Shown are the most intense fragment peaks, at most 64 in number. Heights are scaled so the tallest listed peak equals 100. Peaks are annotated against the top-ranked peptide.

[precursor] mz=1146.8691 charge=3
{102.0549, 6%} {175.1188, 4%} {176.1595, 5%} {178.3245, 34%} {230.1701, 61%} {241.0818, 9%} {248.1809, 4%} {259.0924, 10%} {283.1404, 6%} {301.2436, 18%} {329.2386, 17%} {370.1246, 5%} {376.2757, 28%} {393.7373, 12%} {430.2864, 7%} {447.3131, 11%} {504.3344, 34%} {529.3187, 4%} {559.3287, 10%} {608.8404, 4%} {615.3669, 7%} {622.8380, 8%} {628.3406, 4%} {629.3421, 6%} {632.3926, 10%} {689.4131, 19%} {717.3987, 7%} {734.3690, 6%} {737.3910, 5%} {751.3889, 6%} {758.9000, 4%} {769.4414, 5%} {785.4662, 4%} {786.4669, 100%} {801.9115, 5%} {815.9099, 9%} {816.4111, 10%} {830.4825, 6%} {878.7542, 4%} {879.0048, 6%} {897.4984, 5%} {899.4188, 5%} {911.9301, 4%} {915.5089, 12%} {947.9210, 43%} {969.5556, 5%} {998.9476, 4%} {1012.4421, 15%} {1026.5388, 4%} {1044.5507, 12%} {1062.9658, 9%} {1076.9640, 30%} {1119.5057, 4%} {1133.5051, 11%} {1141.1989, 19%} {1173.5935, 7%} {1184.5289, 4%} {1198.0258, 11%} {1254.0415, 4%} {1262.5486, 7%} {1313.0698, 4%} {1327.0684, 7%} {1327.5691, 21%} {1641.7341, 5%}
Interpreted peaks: y1 +K[TMT6plex] at 376.2757; y2 +A at 447.3131; y3 +G at 504.3344; y4 +Q at 632.3926; y5 +G at 689.4131; y6 +P at 786.4669; y6 2+ at 393.7373; y7 +E at 915.5089; y8 +E at 1044.5507; y9 +E at 1173.5935; b1 +[TMT6plex]-V at 329.2386; b2 +T at 430.2864; b3 +E at 559.3287; b5 +GT at 717.3987; b6 +I at 830.4825; b9 2+ +REE at 622.8380; b11 2+ +QE at 751.3889; b12 2+ +E at 815.9099; b14 2+ +C[Methylthio]D at 947.9210; b15 2+ +E at 1012.4421; b16 2+ +E at 1076.9640; b17 2+ +L at 1133.5051; b18 2+ +E at 1198.0258; b19 2+ +E at 1262.5486; b20 2+ +E at 1327.0684; y4-NH3 at 615.3669; y6-NH3 at 769.4414; y7-H2O at 897.4984; y8-H2O at 1026.5388; b7-NH3 at 969.5556; b19-NH3 2+ at 1254.0415; a1 at 301.2436; prec-NH3 3+ at 1141.1989; int(EE-H2O) at 241.0818; int(EE) at 259.0924; int(PGQ) at 283.1404; immonium E at 102.0549; whole tag at 230.1701; b12 2+ M+1 at 816.4111; b20 2+ M+1 at 1327.5691
Possible peptides:
1. [TMT6plex]-VTEGTIREEQEEC[Methylthio]DEELEEEPGQGAK[TMT6plex] 99%
Formula: C135[13C]8H230N34[15N]2O57S2
Error: -0.0 ppm
Intensity explained: 81%
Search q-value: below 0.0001
Protein: Band 4.1-like protein 2 (Epb41l2, O70318)
Residues: 744-769
Measured neutral mass: 3437.585 Da

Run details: Sample origin: Mus musculus. Digestion was done with trypsin. The spectra were recorded on Orbitrap Fusion Lumos.